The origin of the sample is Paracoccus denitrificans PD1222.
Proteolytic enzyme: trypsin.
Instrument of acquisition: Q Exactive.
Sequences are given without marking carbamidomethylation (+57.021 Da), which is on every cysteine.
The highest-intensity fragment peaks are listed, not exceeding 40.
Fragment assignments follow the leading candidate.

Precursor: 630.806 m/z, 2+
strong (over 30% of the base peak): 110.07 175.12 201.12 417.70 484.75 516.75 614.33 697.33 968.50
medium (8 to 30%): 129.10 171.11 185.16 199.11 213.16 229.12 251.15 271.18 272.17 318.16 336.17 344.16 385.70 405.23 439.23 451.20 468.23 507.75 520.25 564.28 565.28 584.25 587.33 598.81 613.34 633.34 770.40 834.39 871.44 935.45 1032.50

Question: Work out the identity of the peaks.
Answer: 110.07 -> H immonium, 171.11 -> internal PT-CO, 175.12 -> y1, 199.11 -> internal PT, 201.12 -> a2, 229.12 -> b2, 251.15 -> internal HI, 318.16 -> internal PTH-H2O, 336.17 -> internal PTH, 385.70 -> y6-CH4SO²⁺, 405.23 -> y3-CH4SO, 417.70 -> y6²⁺, 468.23 -> y7²⁺, 484.75 -> y8-CH4SO²⁺, 507.75 -> y8-H2O²⁺, 516.75 -> y8²⁺, 520.25 -> y4-CH4SO, 564.28 -> b5, 584.25 -> y4, 598.81 -> precursor-CH4SO²⁺, 633.34 -> y5-CH4SO, 697.33 -> y5, 770.40 -> y6-CH4SO, 834.39 -> y6, 871.44 -> y7-CH4SO, 935.45 -> y7, 968.50 -> y8-CH4SO, 1032.50 -> y8

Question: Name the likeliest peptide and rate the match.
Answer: DLPTHIDFM[+15.9949]R (99%)